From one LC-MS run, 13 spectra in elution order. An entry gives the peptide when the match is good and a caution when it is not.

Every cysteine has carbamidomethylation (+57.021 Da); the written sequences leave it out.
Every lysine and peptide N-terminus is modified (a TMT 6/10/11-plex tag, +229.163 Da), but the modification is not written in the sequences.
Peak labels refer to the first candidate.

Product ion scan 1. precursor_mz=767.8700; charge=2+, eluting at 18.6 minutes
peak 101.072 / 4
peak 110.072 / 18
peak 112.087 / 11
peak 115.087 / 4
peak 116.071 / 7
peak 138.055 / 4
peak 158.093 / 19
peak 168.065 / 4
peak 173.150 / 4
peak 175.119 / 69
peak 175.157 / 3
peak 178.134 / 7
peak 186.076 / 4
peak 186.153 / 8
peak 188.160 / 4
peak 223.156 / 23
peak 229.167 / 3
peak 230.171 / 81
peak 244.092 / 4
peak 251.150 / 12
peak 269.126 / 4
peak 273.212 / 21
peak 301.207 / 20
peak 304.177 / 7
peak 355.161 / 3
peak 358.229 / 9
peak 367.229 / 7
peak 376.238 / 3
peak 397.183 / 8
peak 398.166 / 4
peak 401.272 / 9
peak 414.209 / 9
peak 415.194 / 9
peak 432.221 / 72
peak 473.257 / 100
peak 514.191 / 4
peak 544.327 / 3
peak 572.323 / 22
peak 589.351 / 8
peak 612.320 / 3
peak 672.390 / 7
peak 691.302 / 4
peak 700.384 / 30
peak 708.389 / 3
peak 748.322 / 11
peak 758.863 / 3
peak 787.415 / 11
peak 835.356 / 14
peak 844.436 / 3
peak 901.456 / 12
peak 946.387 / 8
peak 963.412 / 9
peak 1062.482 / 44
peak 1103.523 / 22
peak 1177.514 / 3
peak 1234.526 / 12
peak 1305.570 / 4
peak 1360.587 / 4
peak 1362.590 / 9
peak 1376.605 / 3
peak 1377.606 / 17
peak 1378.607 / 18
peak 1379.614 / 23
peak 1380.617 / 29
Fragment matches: y1 (175.119), y3 (432.221), y6 (691.302), y7 (748.322), y8 (835.356), y9 (963.412), y10 (1062.482), y11 (1177.514), y12 (1234.526), b1 (301.207), b2 (358.229), b3 (473.257), b4 (572.323), b5 (700.384), b6 (787.415), b7 (844.436), b8 (901.456), b10 (1103.523), y1-NH3 (158.093), y3-H2O (414.209), y3-NH3 (415.194), y9-NH3 (946.387), a1 (273.212), a4 (544.327), a5 (672.390), prec-H2O^2+ (758.863), DQ internal (244.092), Imm-Q (101.072), Imm-R-NH3 (112.087), tag ion (230.171)
Possible identities:
1) AGDVQSGGSDQER (prob. 0.99)
Molecular formula: C57[13C]4H100N19[15N]O26 | Share of listed intensity explained: 70% | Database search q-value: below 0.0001 | Species: Mus musculus

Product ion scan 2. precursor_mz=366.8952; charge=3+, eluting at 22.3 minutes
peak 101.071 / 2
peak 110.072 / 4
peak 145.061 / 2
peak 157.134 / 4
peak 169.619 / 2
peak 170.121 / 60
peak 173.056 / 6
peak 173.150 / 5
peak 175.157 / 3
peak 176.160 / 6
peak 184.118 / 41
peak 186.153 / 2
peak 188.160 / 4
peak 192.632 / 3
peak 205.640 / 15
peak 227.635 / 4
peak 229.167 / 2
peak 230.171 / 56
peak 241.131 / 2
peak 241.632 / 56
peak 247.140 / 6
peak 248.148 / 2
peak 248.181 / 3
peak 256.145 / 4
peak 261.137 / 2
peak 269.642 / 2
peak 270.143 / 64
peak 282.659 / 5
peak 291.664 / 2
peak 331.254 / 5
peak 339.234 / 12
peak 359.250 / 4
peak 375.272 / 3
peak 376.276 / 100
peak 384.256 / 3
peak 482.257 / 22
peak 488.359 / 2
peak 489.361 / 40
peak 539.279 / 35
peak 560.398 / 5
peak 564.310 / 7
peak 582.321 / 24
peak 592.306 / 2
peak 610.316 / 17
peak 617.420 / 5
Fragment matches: b1^2+ (184.118), a1 (339.234), Imm-H (110.072), tag ion (230.171)
Possible identities:
1) HLMLLSR (prob. 0.60)

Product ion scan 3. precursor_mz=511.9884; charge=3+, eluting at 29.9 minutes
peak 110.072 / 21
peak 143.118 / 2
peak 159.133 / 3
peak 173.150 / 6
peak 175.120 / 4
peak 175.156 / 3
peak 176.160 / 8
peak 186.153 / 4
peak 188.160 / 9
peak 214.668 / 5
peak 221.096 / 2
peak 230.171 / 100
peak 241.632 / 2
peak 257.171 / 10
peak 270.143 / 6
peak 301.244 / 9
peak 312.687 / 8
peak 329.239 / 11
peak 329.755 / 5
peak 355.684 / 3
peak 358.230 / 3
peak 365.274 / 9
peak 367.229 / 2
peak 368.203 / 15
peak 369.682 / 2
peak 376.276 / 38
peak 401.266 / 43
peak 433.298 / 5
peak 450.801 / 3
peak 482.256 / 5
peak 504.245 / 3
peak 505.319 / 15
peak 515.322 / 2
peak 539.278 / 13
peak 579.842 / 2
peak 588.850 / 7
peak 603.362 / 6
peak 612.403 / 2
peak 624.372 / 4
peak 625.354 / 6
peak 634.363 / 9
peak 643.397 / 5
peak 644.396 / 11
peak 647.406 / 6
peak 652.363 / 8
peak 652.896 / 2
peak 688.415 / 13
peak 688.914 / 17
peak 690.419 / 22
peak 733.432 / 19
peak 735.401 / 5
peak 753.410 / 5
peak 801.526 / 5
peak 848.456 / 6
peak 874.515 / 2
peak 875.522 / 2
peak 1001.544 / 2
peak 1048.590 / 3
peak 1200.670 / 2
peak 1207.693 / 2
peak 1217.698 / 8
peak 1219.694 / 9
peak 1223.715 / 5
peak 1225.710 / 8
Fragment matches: y1 (376.276), y2 (505.319), y3 (634.363), y4 (733.432), y5 (848.456), y6^2+ (603.362), b1 (329.239), b3 (801.526), b3^2+ (401.266), b4^2+ (450.801), b5^2+ (515.322), b6^2+ (579.842), a1 (301.244), tag ion (230.171)
Possible identities:
1) VKDVEEK (prob. 0.99)
Molecular formula: C60[13C]12H123N12[15N]3O20 | Share of listed intensity explained: 46% | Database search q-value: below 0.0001 | Species: Mus musculus

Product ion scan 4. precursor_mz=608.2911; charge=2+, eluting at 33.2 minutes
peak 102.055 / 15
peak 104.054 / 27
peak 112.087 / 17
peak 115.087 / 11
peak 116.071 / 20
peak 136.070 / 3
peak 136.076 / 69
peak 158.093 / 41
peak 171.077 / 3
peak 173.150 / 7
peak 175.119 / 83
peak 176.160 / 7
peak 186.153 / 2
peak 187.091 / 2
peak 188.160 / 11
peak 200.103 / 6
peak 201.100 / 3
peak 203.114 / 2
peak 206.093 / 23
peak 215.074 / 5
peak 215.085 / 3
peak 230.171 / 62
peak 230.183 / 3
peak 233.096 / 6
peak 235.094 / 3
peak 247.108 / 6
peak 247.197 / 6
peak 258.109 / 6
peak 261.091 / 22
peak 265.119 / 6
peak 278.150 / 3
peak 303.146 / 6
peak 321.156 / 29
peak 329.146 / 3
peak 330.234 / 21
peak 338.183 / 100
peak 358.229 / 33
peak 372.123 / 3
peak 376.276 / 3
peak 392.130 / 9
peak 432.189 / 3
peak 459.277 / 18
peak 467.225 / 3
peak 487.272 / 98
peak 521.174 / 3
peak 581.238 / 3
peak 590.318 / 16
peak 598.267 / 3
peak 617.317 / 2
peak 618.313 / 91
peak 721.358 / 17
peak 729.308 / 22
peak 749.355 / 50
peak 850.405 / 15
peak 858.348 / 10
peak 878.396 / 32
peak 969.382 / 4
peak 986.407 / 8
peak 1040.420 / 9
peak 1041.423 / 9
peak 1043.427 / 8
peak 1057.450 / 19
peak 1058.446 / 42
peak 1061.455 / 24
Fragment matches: y1 (175.119), y2 (338.183), y3 (467.225), y4 (598.267), y5 (729.308), y6 (858.348), b1 (358.229), b2 (487.272), b3 (618.313), b4 (749.355), b5 (878.396), y1-NH3 (158.093), y2-NH3 (321.156), y4-NH3 (581.238), a1 (330.234), a2 (459.277), a3 (590.318), a4 (721.358), a5 (850.405), EM-CO internal (233.096), EM internal (261.091), EMM internal (392.130), EMME internal (521.174), Imm-E (102.055), Imm-M (104.054), Imm-R-NH3 (112.087), Imm-Y (136.076), tag ion (230.171)
Possible identities:
1) QEMMEYR (prob. 0.99)
Molecular formula: C48[13C]4H83N12[15N]O16S2 | Share of listed intensity explained: 76% | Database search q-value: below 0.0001 | Species: Mus musculus

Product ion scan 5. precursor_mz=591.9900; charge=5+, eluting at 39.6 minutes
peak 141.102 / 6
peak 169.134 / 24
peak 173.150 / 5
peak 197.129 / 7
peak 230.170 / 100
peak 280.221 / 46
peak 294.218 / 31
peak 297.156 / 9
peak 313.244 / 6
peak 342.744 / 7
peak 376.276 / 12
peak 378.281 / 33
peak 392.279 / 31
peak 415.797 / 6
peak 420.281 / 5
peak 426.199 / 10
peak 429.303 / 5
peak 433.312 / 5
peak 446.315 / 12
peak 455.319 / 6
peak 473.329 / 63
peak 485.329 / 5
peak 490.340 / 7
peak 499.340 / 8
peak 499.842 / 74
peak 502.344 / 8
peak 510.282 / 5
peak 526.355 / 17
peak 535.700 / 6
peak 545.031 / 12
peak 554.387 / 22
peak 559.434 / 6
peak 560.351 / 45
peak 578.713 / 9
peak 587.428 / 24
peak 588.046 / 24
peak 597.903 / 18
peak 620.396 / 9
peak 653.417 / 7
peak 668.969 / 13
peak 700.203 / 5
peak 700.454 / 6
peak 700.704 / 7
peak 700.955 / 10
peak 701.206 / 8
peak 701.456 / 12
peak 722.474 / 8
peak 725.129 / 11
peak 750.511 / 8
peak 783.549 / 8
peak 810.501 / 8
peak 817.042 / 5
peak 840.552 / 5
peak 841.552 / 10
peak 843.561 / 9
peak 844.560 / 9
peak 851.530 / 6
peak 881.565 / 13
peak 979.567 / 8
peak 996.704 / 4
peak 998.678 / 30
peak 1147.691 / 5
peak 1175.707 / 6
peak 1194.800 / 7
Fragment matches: y1 (376.276), y2 (473.329), y3^2+ (415.797), y5 (998.678), y5^2+ (499.842), y7 (1194.800), y7^2+ (597.903), y11^2+ (810.501), y14^3+ (725.129), b1 (587.428), b1^2+ (294.218), b2^2+ (342.744), b3 (783.549), b3^2+ (392.279), b5^2+ (490.340), b6^2+ (668.969), b6^3+ (446.315), b8^3+ (502.344), b9^2+ (817.042), b9^3+ (545.031), b10^2+ (881.565), b10^3+ (588.046), b11^3+ (620.396), b12^3+ (653.417), y2-H2O (455.319), a1 (559.434), PV-CO internal (169.134), PV internal (197.129), PAQ internal (297.156), PAQE internal (426.199), AK internal (429.303), KPA internal (526.355), PVK internal (554.387), PVKPA internal (722.474), PVPVK internal (750.511), tag ion (230.170)
Possible identities:
1) KPVPVKPAQEPVPAKPK (prob. 0.99)
Molecular formula: C125[13C]20H244N27[15N]5O31 | Share of listed intensity explained: 69% | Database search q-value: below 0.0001 | Species: Mus musculus

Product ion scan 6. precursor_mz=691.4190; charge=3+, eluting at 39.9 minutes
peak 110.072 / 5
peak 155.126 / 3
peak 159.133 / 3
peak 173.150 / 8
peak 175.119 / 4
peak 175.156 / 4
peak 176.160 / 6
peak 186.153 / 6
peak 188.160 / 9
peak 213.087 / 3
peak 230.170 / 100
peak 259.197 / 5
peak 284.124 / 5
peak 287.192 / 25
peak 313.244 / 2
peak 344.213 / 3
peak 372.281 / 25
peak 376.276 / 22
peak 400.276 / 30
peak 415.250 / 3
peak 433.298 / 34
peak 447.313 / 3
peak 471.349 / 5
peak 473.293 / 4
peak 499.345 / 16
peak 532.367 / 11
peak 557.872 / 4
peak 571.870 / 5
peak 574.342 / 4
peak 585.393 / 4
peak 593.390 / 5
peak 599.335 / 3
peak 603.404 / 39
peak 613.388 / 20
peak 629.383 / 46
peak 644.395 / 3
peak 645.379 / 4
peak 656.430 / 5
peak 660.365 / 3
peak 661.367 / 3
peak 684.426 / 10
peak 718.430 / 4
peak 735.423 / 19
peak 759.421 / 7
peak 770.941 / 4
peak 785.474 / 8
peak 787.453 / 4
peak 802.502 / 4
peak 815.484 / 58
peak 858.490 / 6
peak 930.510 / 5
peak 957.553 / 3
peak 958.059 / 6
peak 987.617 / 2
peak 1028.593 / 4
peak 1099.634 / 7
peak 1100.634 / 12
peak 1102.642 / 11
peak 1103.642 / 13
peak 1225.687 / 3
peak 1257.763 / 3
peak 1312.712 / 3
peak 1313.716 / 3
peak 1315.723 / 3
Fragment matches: y1 (376.276), y2 (433.298), y3 (532.367), y4 (603.404), y5 (718.430), y6 (815.484), y7 (930.510), y8^2+ (644.395), y11^2+ (787.453), b1 (287.192), b2 (400.276), b3 (499.345), b4 (613.388), b5 (684.426), b6 (785.474), b7^2+ (571.870), b8 (1257.763), b8^2+ (629.383), b10^2+ (735.423), b11^2+ (770.941), y4-H2O (585.393), a1 (259.197), a2 (372.281), a3 (471.349), a5 (656.430), DP internal (213.087), PDA internal (284.124), KD internal (473.293), TKD internal (574.342), ATKD internal (645.379), tag ion (230.170)
Possible identities:
1) GIVNATKDPDAVGK (prob. 0.99)
Molecular formula: C83[13C]12H161N20[15N]3O27 | Share of listed intensity explained: 76% | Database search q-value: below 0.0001 | Species: Mus musculus

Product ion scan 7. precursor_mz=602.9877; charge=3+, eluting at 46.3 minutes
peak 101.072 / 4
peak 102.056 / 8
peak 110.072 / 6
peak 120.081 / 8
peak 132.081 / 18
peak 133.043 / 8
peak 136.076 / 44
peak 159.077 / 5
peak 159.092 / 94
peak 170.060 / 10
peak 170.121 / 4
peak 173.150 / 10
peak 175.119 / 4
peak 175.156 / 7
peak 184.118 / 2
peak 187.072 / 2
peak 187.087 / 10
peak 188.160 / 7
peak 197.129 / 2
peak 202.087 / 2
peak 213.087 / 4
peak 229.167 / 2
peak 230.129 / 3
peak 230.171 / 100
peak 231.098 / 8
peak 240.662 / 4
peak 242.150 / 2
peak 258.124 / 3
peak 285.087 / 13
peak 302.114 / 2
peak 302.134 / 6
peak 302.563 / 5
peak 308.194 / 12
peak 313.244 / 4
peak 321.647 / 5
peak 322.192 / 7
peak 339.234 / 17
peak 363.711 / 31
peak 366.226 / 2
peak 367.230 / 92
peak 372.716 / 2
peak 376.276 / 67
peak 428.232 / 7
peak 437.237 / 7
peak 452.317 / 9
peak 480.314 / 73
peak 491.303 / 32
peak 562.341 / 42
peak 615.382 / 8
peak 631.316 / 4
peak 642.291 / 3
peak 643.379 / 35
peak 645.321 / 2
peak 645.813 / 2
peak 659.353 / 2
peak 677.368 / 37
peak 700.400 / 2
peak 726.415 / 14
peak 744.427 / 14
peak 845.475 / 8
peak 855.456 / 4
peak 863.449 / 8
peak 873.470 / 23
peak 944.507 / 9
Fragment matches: y1 (376.276), y2 (491.303), y3 (562.341), y4 (677.368), y5 (863.449), b1 (367.230), b1^2+ (184.118), b2 (480.314), b2^2+ (240.662), b3 (643.379), b3^2+ (322.192), b4 (744.427), b4^2+ (372.716), b5 (873.470), b5^2+ (437.237), b6 (944.507), y4-H2O (659.353), b4-H2O (726.415), b4-H2O^2+ (363.711), b5-H2O (855.456), b5-H2O^2+ (428.232), a1 (339.234), a2 (452.317), a3 (615.382), a5 (845.475), DA-CO internal (159.077), DA internal (187.072), TE-H2O internal (213.087), AW-CO internal (230.129), TE internal (231.098), AW internal (258.124), WD internal (302.114), TEA internal (302.134), Imm-E (102.056), Imm-H (110.072), Imm-Y (136.076), Imm-W (159.092), tag ion (230.171)
Possible identities:
1) HLYTEAWDADK (prob. 0.99)
Molecular formula: C77[13C]8H125N17[15N]2O24 | Share of listed intensity explained: 85% | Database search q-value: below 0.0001 | Species: Mus musculus

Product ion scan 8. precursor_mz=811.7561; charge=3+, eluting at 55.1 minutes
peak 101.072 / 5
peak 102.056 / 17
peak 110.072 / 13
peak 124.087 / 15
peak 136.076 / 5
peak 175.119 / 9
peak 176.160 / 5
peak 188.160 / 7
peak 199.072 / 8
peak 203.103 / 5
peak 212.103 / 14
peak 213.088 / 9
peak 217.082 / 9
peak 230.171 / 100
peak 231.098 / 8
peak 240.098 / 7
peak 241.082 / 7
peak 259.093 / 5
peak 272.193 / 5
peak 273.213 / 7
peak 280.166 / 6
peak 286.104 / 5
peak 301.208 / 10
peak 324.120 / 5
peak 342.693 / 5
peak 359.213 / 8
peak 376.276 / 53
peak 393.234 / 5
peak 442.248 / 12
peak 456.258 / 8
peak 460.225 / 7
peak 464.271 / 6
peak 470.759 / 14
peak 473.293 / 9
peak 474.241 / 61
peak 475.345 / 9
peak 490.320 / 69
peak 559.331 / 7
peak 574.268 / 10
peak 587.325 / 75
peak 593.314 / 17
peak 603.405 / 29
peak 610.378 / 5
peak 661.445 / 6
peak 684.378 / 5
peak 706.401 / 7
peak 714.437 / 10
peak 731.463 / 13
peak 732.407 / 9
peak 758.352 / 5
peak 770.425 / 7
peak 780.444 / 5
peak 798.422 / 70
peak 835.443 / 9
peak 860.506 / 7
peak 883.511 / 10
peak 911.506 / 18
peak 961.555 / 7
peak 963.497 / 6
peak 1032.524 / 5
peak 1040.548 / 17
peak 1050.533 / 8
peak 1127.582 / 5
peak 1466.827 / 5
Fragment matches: y1 (376.276), y2 (490.320), y3 (603.405), y4 (731.463), y5 (860.506), y6 (961.555), b1 (359.213), b2 (474.241), b3 (587.325), b4 (684.378), b5 (798.422), b6 (911.506), b7 (1040.548), b8 (1127.582), y2-NH3 (473.293), y4-NH3 (714.437), a3 (559.331), a5 (770.425), a6 (883.511), ES-H2O internal (199.072), ET-CO internal (203.103), PN internal (212.103), ET-H2O internal (213.088), ES internal (217.082), ET internal (231.098), EE-H2O internal (241.082), EE internal (259.093), Imm-Q (101.072), Imm-E (102.056), tag ion (230.171)
Possible identities:
1) EDLPNLESSEETEQINK (prob. 0.99)
Molecular formula: C97[13C]8H171N23[15N]2O40 | Share of listed intensity explained: 72% | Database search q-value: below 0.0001 | Species: Mus musculus
Another precursor seems to contribute: AYELEQSVVK, charge 2, m/z 812.48; its peaks: b2 (464.271), y2 (475.345), b3 (593.314), y4 (661.445), b4 (706.401), b5 (835.443), b6 (963.497), b7 (1050.533)

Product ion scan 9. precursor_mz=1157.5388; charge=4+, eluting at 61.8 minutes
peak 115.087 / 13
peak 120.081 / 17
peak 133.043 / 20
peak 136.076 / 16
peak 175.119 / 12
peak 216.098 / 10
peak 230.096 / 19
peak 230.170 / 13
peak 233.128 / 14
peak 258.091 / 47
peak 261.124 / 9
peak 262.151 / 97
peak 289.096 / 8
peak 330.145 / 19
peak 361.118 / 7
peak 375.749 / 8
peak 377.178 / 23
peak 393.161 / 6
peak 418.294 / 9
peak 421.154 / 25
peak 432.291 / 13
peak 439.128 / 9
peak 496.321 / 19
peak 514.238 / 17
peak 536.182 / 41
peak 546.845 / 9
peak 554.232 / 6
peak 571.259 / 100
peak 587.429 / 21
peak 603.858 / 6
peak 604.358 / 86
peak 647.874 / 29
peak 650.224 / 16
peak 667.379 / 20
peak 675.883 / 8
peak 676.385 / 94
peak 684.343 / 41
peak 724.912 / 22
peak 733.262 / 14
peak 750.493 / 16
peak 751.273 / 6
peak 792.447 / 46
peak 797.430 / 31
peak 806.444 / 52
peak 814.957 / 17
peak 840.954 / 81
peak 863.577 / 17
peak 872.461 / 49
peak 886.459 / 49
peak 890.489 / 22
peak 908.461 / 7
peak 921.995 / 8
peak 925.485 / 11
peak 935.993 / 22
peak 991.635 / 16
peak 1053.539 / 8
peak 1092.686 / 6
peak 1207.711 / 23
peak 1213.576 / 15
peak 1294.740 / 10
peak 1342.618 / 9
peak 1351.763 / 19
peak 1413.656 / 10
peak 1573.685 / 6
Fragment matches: y1 (175.119), y2 (262.151), y3 (377.178), y4 (514.238), y5 (571.259), y6 (684.343), y7 (797.430), y8 (925.485), y9 (1053.539), y10 (1213.576), y11 (1342.618), y12 (1413.656), y13 (1573.685), b1 (587.429), b2 (750.493), b2^2+ (375.749), b3 (863.577), b3^2+ (432.291), b4 (991.635), b4^2+ (496.321), b5 (1092.686), b5^2+ (546.845), b6 (1207.711), b6^2+ (604.358), b7 (1294.740), b7^2+ (647.874), b8 (1351.763), b8^2+ (676.385), b9^2+ (724.912), b10^2+ (806.444), b11^2+ (886.459), b12^2+ (935.993), y5-NH3 (554.232), y8-NH3 (908.461), b8-H2O^2+ (667.379), NT internal (216.098), PC-CO internal (230.096), PY-CO internal (233.128), PC internal (258.091), PY internal (261.124), CQ internal (289.096), CAE internal (361.118), PYC internal (421.154), CYD internal (439.128), PCYD internal (536.182), PCYDN internal (650.224), PCYDNT internal (751.273), Imm-F (120.081), Imm-C(cam) (133.043), Imm-Y (136.076), tag ion (230.170)
Possible identities:
1) KYIQTDSGPYCVPCYDNTFANTCAECQQLIGHDSR (prob. 0.99)
Molecular formula: C191[13C]8H302N52[15N]2O65S4 | Share of listed intensity explained: 80% | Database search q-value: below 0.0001 | Species: Mus musculus

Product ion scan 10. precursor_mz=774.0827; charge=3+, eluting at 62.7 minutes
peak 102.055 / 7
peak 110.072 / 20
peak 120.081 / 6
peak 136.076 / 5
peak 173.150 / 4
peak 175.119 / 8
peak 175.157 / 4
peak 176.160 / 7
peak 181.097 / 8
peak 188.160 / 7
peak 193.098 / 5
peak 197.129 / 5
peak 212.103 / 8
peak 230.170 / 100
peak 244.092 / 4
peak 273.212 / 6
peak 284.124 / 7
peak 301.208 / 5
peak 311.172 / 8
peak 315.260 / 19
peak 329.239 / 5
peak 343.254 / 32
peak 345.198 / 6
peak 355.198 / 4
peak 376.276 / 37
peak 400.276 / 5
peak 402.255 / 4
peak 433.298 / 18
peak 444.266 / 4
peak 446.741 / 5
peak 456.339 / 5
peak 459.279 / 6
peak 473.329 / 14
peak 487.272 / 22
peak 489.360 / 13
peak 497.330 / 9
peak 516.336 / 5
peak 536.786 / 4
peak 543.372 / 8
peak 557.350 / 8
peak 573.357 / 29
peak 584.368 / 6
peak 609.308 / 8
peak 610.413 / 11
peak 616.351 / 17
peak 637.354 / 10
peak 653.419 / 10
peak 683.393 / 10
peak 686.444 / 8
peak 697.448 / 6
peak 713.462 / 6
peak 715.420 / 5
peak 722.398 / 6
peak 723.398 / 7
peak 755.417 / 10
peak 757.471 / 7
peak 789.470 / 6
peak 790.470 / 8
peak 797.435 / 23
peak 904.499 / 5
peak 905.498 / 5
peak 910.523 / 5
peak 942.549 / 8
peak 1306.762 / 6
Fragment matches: y1 (376.276), y2 (433.298), y4 (637.354), b1 (343.254), b3 (497.330), b4 (610.413), b5 (697.448), b8 (942.549), y3-CH4SO (516.336), y4-CH4SO (573.357), y5-CH4SO (686.444), a1 (315.260), PGIS internal (355.198), Imm-E (102.055), tag ion (230.170)
Possible identities:
1) IPGISSTGVGDGGNELGM[+15.9949]GK (prob. 0.90)
Molecular formula: C92[13C]8H168N24[15N]2O34S | Share of listed intensity explained: 45% | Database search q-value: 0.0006 | Species: Mus musculus

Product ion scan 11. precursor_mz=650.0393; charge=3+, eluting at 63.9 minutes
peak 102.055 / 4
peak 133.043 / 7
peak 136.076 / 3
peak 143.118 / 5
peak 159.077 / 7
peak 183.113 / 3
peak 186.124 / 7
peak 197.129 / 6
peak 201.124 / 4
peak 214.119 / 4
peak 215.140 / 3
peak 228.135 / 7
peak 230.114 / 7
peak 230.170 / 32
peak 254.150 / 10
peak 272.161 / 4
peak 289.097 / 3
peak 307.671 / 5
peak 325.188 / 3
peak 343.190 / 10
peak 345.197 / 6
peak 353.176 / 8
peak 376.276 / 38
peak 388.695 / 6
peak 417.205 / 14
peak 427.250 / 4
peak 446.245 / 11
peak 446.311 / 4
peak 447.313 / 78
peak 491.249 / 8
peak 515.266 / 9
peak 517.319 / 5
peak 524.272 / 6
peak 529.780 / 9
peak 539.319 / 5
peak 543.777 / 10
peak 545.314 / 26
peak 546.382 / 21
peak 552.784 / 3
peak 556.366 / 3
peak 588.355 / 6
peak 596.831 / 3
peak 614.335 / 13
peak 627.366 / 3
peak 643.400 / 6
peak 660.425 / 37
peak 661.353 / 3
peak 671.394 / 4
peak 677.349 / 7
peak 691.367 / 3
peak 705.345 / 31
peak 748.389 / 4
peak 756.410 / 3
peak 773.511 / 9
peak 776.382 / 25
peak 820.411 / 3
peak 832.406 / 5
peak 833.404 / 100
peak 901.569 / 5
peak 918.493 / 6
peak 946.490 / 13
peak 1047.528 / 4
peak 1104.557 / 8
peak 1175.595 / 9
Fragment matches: y1 (376.276), y2 (447.313), y3 (546.382), y4 (660.425), y5 (773.511), y7 (901.569), b1 (345.197), b2 (446.245), b3 (545.314), b4 (705.345), b5 (776.382), b6 (833.404), b7 (946.490), b8 (1047.528), b9 (1104.557), b10 (1175.595), y4-NH3 (643.400), a3 (517.319), a4 (677.349), a5 (748.389), a7 (918.493), TG internal (159.077), TV-H2O internal (183.113), NV-CO internal (186.124), LT-H2O internal (197.129), TV internal (201.124), NV internal (214.119), LT internal (215.140), IN internal (228.135), TGA internal (230.114), GLT-H2O internal (254.150), GLT internal (272.161), CAG internal (289.097), Imm-C(cam) (133.043), tag ion (230.170)
Possible identities:
1) DTVCAGLTGAINVAK (prob. 0.99)
Molecular formula: C78[13C]8H148N20[15N]2O26S | Share of listed intensity explained: 77% | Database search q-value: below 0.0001 | Species: Mus musculus

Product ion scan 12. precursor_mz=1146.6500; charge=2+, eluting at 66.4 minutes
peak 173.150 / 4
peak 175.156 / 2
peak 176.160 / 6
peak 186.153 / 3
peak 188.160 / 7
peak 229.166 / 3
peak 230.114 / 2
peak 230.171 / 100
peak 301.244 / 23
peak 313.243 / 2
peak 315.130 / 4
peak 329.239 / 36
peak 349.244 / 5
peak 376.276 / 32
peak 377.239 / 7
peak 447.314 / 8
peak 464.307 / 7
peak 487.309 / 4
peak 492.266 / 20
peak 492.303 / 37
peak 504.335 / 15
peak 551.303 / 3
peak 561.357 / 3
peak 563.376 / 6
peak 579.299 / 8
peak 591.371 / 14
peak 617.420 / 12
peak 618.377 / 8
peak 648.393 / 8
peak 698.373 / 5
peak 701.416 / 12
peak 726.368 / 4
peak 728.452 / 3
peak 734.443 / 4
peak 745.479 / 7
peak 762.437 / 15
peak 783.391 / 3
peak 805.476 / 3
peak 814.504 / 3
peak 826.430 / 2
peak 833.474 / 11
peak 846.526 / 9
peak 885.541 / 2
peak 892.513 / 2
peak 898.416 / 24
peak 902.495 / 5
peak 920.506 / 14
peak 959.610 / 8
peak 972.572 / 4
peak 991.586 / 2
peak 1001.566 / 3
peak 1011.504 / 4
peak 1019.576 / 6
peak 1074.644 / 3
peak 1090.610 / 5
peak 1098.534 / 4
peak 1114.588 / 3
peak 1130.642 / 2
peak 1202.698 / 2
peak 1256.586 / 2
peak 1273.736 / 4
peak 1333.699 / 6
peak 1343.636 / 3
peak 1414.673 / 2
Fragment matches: y1 (376.276), y2 (504.335), y3 (617.420), y4 (745.479), y5 (846.526), y6 (959.610), y7 (1074.644), y8 (1202.698), y9 (1273.736), b1 (329.239), b2 (492.303), b3 (591.371), b4 (648.393), b5 (762.437), b6 (833.474), b7 (920.506), b8 (1019.576), b9 (1090.610), b11 (1333.699), y2-NH3 (487.309), y4-NH3 (728.452), b7-H2O (902.495), b8-H2O (1001.566), a1 (301.244), a2 (464.307), a3 (563.376), a5 (734.443), a6 (805.476), a7 (892.513), a8 (991.586), TQ internal (230.114), AQD internal (315.130), tag ion (230.171)
Possible identities:
1) VYVGNASVAQDITQLQK (prob. 0.90)
Molecular formula: C96[13C]8H172N24[15N]2O31 | Share of listed intensity explained: 71% | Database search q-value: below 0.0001 | Species: Mus musculus

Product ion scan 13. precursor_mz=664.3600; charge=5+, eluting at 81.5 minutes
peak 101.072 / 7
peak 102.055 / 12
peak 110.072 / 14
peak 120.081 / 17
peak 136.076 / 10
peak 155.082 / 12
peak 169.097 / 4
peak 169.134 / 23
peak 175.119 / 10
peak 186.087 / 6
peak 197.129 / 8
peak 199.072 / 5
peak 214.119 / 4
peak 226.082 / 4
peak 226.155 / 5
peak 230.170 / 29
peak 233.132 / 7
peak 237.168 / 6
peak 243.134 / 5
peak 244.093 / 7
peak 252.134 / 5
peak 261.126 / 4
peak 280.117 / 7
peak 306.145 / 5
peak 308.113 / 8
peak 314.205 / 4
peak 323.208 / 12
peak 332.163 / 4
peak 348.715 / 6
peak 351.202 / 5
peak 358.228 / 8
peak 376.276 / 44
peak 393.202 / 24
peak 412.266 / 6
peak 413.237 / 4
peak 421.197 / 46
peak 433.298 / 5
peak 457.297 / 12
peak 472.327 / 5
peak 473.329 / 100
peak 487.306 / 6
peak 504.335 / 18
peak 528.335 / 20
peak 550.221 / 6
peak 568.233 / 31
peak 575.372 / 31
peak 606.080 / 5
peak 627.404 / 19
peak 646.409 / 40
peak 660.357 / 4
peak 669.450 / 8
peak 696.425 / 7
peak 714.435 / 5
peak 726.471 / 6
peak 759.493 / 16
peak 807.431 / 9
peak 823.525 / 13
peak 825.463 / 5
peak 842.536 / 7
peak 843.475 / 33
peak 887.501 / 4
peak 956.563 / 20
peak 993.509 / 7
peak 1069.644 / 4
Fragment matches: y1 (376.276), y2 (473.329), y2^2+ (237.168), y4 (669.450), y5 (726.471), y6 (823.525), y6^2+ (412.266), b1 (358.228), b2 (457.297), b3 (528.335), b4 (627.404), b5 (714.435), b6 (843.475), b7 (956.563), b8 (1069.644), b5-H2O (696.425), b6-H2O (825.463), GGA internal (186.087), PGP internal (252.134), PGPV internal (351.202), Imm-Q (101.072), Imm-E (102.055), tag ion (230.170)
Possible identities:
1) QVAVSELLENVGQVNEQDGGAQPGPVPK (prob. 0.90)
Molecular formula: C138[13C]8H239N37[15N]2O48 | Share of listed intensity explained: 46% | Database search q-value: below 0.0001 | Species: Mus musculus

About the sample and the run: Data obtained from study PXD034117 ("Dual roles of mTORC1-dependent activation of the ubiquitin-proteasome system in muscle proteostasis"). Sample origin: Mus musculus. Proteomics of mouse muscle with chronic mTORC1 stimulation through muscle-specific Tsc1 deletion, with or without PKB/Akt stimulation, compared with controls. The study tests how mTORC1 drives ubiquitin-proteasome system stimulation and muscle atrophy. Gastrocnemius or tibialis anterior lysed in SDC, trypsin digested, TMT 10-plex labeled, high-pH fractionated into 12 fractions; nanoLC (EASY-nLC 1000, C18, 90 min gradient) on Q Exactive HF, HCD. Conditions of this sample: material: skeletal muscle. Proteins were cut into peptides with trypsin. Acquired on Q Exactive HF.